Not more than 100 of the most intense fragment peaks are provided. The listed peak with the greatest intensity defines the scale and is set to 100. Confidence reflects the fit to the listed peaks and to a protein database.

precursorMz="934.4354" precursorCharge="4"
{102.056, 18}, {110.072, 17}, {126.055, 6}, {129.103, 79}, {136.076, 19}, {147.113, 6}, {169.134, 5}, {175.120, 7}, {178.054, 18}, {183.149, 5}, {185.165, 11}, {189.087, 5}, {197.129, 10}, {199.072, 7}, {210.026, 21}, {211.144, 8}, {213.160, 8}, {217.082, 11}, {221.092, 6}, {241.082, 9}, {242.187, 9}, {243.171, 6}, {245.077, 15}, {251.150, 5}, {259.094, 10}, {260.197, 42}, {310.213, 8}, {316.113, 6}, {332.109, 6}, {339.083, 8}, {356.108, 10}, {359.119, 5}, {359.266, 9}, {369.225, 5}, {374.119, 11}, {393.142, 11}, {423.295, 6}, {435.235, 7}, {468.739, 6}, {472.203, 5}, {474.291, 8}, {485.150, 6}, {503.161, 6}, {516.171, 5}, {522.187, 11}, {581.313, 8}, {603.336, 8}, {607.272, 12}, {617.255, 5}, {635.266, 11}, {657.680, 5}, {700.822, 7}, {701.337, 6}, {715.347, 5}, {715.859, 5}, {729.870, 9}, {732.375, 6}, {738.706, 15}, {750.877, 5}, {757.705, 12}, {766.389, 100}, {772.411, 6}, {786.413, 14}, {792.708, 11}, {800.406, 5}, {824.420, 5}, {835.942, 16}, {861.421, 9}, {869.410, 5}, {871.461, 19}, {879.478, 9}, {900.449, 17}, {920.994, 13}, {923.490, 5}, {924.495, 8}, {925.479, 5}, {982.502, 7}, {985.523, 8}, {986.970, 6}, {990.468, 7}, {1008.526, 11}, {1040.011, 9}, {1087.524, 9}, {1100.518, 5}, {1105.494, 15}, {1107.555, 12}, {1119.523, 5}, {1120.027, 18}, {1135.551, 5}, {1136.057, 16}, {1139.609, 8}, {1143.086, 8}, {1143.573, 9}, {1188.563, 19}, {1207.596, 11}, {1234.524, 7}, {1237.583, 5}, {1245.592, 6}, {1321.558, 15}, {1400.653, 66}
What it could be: {"LKC[Carbamidomethyl]GSGPVHISGQHLVAVEEDAESEDEEEEDVKL": "99%"}
Modifications: carbamidomethylation on C3; Molecular formula: C156H248N42O62S; Calculated monoisotopic mass: 3733.7265 Da; Precursor error: -3.7 ppm; Share of listed intensity explained: 32%; Backbone bonds with an ion: 20 of 33; Protein: Nucleophosmin (NPM1, P06748); Species: Homo sapiens; Measured neutral mass: 3733.712 Da; Order not shown by the fragments: L1-K2, C3-H9, I10-H14, E20-D21, K33-L34
Annotation:
imm. E 102.056
imm. H 110.072
b2 242.187
y2-NH3 243.171
y2 260.197
int. EDA 316.113
int. SED 332.109
int. EED-H2O 356.108
y3 359.266
int. EED 374.119
b9²⁺ 468.739
y4 474.291
int. EDEE 503.161
b17³⁺ 581.313
y5 603.336
y6-NH3 715.347
b14²⁺ 729.870
y6 732.375
b21³⁺ 738.706
b15²⁺ 786.413
b16²⁺ 835.942
y7 861.421
b17²⁺ 871.461
b18²⁺ 920.994
b19²⁺ 985.523
y8 990.468
y9 1105.494
b21²⁺ 1107.555
b22²⁺ 1143.086
b23²⁺ 1207.596
y10 1234.524
prec³⁺ 1245.592
y11 1321.558

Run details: Sample: Homo sapiens. Sample conditions: material: colon tissue; method: LC-MS/MS, Q Exactive HF. Method used for fragmentation: HCD.